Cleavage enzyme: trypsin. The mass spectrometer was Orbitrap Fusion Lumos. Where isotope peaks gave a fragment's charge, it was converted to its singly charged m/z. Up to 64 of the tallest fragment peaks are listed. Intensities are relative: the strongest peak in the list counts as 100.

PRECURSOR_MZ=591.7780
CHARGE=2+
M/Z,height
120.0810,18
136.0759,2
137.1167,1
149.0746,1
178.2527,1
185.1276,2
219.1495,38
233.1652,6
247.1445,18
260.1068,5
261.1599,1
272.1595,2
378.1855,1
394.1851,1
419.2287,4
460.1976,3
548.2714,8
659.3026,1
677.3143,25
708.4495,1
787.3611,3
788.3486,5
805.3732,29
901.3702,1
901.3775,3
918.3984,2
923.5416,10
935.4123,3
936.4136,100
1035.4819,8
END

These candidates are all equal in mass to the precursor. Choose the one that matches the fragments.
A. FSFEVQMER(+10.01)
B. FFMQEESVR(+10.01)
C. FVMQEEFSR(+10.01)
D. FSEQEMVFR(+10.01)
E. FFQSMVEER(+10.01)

Answer: C

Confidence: firm
Fragment ions: 185.1276 [y1] | 272.1595 [y2] | 419.2287 [y3] | 548.2714 [y4] | 677.3143 [y5] | 805.3732 [y6] | 936.4136 [y7] | 1035.4819 [y8] | 247.1445 [b2] | 378.1855 [b3] | 659.3026 [y5-H2O] | 787.3611 [y6-H2O] | 788.3486 [y6-NH3] | 394.1851 [y6-H2O^2] | 918.3984 [y7-H2O] | 460.1976 [y7-NH3^2] | 219.1495 [a2] | 260.1068 [internal-MQ] | 120.0810 [imm. F]